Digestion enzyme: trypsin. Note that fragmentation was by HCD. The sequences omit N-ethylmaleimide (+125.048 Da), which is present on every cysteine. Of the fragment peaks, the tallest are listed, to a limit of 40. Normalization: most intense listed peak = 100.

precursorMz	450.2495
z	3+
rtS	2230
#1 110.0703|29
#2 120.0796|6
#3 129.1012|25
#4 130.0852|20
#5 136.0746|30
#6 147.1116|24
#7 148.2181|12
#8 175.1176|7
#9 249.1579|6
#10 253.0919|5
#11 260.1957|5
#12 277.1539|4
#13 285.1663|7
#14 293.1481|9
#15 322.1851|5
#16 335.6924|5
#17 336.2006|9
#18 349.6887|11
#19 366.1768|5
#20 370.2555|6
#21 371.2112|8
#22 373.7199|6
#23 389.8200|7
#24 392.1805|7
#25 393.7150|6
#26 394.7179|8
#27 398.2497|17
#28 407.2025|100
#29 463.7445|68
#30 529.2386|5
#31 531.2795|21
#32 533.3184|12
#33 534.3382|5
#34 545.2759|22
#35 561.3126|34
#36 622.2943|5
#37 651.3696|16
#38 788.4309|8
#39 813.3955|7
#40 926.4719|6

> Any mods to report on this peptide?
No, nothing to report.

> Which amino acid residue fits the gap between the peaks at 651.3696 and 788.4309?
The match is histidine (H): gap 137.0613, residue mass 137.0589.

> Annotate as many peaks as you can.
147.1116 y1 +K
260.1957 y2 +L
651.3696 y5 +DLY
788.4309 y6 +H
394.7179 y6(2+)
285.1663 b2 +RQ
398.2497 b3 +L
561.3126 b4 +Y
349.6887 b5(2+) +H
813.3955 b6 +D
407.2025 b6(2+)
463.7445 b7(2+) +L
545.2759 b8(2+) +Y
129.1012 y1-H2O
130.0852 y1-NH3
370.2555 a3
533.3184 a4
249.1579 internal LY-CO
253.0919 internal HD
277.1539 internal LY
366.1768 internal HDL
392.1805 internal DLY
529.2386 internal LYHD
110.0703 Imm-H
136.0746 Imm-Y

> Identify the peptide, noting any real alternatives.
RQLYHDLYLK
Probability correct: 0.99

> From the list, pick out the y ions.
y1, y2, y5 and y6.

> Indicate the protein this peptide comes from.
60S ribosomal protein l19 (Rt10032_c01g0106, A0A511K6X1, Rhodotorula toruloides), residues 117 to 126; number of other genes with the same peptide: 2.

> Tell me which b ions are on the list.
b2, b3, b4, b5, b6, b7 and b8.